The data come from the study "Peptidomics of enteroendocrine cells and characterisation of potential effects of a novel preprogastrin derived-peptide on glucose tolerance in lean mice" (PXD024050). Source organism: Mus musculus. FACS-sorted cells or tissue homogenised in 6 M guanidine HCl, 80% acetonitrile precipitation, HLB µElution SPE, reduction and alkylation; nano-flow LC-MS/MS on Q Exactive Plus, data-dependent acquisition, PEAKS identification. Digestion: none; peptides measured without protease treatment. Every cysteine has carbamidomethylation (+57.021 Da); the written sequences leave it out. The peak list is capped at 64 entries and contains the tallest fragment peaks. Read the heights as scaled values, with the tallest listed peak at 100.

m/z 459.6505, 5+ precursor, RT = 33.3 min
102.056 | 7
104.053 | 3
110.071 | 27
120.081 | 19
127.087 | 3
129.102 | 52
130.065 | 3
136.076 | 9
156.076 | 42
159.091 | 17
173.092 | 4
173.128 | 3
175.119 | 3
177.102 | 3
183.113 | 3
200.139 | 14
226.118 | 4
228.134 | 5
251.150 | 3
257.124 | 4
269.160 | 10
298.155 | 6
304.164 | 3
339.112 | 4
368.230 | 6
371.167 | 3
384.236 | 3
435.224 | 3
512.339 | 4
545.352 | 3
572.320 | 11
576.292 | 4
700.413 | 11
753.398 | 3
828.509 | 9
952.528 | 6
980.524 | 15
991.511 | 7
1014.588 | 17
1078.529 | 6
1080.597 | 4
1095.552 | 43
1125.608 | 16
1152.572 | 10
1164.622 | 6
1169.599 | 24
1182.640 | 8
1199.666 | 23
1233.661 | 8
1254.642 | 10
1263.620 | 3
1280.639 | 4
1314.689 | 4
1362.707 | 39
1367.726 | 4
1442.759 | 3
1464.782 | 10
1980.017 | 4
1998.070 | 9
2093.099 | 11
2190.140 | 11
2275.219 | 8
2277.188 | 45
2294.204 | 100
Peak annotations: y1 at 156.076, y2 at 269.160, y3 at 368.230, y5 at 572.320, y6 at 700.413, y7 at 828.509, y8 at 1014.588, y10 at 1199.666, y11 at 1314.689, y13 at 1442.759, b2 at 228.134, b3 at 384.236, b9 at 980.524, b10 at 1095.552, b11 at 1152.572, b12 at 1280.639, y2-H2O at 251.150, y9-NH3 at 1125.608, y10-NH3 at 1182.640, y12-H2O at 1367.726, b10-NH3 at 1078.529, b12-NH3 at 1263.620, a2 at 200.139, a9 at 952.528, prec at 2294.204, int. GFV at 304.164, immonium E at 102.056, immonium H at 110.071, immonium F at 120.081, immonium W at 159.091
Putative peptide: NIRKPNEGADGQWKKGFVLH (prob. 99%)
PTMs: none
Formula: C103H160N32O28
Precursor error: +3.5 ppm
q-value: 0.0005
Source protein: SERPINE1 mRNA-binding protein 1 (Serbp1, Q9CY58)
Taxon: Mus musculus
Residues the ladder does not order: N1-I2, K4-E7, G8-A9, G16-F17